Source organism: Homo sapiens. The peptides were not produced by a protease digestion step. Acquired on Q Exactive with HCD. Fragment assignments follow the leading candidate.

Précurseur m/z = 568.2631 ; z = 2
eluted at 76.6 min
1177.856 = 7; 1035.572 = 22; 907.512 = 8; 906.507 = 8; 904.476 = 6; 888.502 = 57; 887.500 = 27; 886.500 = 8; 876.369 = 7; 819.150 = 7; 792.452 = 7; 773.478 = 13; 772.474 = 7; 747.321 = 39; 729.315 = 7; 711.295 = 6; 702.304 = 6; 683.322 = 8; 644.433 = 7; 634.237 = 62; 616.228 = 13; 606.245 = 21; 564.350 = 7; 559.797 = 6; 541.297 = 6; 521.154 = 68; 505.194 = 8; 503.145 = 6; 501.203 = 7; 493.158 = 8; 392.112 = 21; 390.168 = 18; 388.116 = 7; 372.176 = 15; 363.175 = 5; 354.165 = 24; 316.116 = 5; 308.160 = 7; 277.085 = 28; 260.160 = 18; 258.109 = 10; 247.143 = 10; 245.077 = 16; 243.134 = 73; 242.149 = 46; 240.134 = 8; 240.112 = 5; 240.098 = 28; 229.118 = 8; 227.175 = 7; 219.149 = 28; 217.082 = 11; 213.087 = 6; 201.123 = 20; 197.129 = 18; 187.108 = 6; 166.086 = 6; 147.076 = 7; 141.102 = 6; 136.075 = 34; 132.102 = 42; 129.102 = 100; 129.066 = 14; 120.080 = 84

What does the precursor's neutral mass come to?
It comes to 1134.512 Da, via (m/z − 1.00728) × 2.

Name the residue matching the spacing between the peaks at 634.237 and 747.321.
Measured gap 113.084 versus residue mass 113.084: a match to leucine or isoleucine (L/I).

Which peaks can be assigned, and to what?
y1 132.102; a2 217.082; y2-18 242.149; y2-17 243.134; b2 245.077; y2 260.160; y3-17 372.176; internal M[+15.9949]EL 390.168; b3 392.112; a4 493.158; b4-18 503.145; b4 521.154; a5 606.245; b5-18 616.228; b5 634.237; b6-64 683.322; b6-18 729.315; b6 747.321; b7 876.369

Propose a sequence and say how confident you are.
DEM[+15.9949]ELLEQL
Confidence in the match: very strong, 99%

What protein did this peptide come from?
Leucine carboxyl methyltransferase 1 (LCMT1, Q9UIC8), residues 303 to 311.